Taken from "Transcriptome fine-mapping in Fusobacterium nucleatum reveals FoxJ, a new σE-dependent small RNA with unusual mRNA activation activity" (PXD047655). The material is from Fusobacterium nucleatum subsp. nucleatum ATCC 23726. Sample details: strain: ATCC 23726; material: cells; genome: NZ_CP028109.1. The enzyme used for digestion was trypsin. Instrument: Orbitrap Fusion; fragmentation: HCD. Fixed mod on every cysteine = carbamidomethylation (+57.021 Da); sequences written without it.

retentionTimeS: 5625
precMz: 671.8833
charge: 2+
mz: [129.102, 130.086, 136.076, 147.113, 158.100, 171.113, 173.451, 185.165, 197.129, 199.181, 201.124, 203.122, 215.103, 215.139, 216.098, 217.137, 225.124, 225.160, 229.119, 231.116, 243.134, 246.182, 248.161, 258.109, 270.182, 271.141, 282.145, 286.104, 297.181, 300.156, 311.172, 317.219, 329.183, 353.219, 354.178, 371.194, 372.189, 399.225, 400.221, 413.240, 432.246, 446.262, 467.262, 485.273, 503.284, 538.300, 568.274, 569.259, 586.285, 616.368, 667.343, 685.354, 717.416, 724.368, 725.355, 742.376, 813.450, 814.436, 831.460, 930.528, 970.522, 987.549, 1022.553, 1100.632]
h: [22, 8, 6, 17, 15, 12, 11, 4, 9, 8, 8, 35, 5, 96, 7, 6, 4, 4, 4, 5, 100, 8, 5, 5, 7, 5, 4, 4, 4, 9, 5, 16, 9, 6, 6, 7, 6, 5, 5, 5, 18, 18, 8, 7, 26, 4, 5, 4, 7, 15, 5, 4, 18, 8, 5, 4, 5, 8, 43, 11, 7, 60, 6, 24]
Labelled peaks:
147.113  y1
246.182  y2
317.219  y3
432.246  y4
503.284  y5
616.368  y6
717.416  y7
831.460  y8
930.528  y9
987.549  y10
1100.632  y11
243.134  b2
413.240  b4
129.102  y1-H2O
130.086  y1-NH3
485.273  y5-H2O
813.450  y8-H2O
814.436  y8-NH3
970.522  y10-NH3
225.124  b2-H2O
215.139  a2
171.113  internal-IG
216.098  internal-NT
258.109  internal-ADA
270.182  internal-IGV
271.141  internal-GVN
282.145  internal-EIG-H2O
300.156  internal-EIG
311.172  internal-NTL-H2O
329.183  internal-NTL
371.194  internal-LADA
372.189  internal-GVNT
399.225  internal-EIGV
400.221  internal-NTLA
Call: LEIGVNTLADAVK
Assignment confidence: 0.99
Mass error: +1.2 ppm
Bonds covered: 11 of 12
Protein match: Chaperonin GroEL (groEL, Q8R5X7)
Protein's organism: Fusobacterium nucleatum
Neutral mass: 1341.752 Da
Residues whose order the peaks leave open: L1-E2